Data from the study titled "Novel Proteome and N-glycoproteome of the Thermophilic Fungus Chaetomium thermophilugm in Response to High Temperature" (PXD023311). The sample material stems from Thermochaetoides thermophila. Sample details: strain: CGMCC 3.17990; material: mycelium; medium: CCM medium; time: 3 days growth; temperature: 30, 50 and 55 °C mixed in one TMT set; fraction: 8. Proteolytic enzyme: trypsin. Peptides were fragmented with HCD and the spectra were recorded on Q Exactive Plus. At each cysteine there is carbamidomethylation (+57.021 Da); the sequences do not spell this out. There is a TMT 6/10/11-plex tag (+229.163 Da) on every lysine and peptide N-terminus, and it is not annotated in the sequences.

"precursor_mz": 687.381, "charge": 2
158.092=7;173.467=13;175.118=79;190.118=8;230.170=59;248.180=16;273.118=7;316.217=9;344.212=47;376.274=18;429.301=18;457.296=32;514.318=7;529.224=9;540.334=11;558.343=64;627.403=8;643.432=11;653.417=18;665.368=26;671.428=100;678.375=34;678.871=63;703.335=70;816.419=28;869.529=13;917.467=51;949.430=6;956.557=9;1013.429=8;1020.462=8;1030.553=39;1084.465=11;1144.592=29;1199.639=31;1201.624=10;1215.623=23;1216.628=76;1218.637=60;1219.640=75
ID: NLTLPTSQDR - 0.99
Molecular formula: C55[13C]4H101N16[15N]O20; Calculated monoisotopic mass: 1372.7513 Da; Intensity explained: 67%; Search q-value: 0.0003; Neutral mass: 1372.747 Da; Residues whose order the peaks leave open: P5-T6, Q8-D9
Marked peaks: 175.118 is y1 +R; 703.335 is y6; 816.419 is y7 +L; 917.467 is y8 +T; 1030.553 is y9 +L; 344.212 is b1 +N; 457.296 is b2 +L; 558.343 is b3 +T; 671.428 is b4 +L; 869.529 is b6 +PT; 956.557 is b7 +S; 1199.639 is b9 +QD; 158.092 is y1-NH3; 273.118 is y2-NH3; 540.334 is b3-H2O; 653.417 is b4-H2O; 316.217 is a1; 429.301 is a2; 643.432 is a4; 678.375 is precursor-H2O++; 678.871 is precursor-NH3++; 529.224 is internal-PTSQD; 230.170 is whole tag